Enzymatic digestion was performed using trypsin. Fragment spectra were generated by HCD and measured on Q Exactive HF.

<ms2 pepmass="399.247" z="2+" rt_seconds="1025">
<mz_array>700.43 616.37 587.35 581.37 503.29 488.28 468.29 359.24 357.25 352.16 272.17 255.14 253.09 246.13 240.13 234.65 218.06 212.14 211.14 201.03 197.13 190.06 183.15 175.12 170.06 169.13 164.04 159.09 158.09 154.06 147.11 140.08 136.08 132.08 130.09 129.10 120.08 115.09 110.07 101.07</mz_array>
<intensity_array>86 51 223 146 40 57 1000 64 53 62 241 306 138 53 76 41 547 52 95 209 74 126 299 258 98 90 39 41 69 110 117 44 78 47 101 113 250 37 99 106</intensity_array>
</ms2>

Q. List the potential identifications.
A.
1) PIVEALR [very high]

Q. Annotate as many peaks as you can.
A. y1 (175.12); y3 (359.24); y4 (488.28); y5 (587.35); y6 (700.43); b2 (211.14); y1-NH3 (158.09); a2 (183.15)